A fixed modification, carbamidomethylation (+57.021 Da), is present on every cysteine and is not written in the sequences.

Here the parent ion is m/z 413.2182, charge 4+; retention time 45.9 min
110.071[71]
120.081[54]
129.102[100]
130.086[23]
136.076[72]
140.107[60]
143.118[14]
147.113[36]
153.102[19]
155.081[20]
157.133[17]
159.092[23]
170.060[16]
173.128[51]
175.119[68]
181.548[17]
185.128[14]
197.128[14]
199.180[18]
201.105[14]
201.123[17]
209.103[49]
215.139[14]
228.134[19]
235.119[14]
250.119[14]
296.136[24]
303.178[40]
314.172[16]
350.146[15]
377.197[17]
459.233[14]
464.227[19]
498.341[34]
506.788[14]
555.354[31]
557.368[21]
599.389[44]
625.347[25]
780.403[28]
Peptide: AHSPALGVHSFSGVQR
How sure: 90%
Mods: none; Formula: C72H112N24O21; Theoretical neutral mass: 1648.8434 Da; Precursor error: +0.2 ppm; Matched intensity: 31%; Backbone bonds with an ion: 7 of 15; From protein: Anaphase-promoting complex subunit 1 (ANAPC1, Q9H1A4); Protein positions: 353-368; Organism: Homo sapiens; Order not fixed by the main ion series: A1-H2, P4-A5, L6-V8, S10-V14
Annotated peaks:
110.07	immonium H
120.08	immonium F
175.12	y1
209.10	b2
296.14	b3
303.18	y2
459.23	y8²⁺
464.23	b5
780.40	y7

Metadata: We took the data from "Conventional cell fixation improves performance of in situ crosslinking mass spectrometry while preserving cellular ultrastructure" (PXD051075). Organisms in this study: Escherichia coli and Homo sapiens. Sample details: strain: A549; material: cells; treatment: no fixation; dose: 1 mM labeling reagent; time: 30 min labeling; medium: Ham's F-12K with 10% FBS. Proteins were proteolysed with trypsin. Spectra were acquired by HCD fragmentation; the instrument was Orbitrap Eclipse.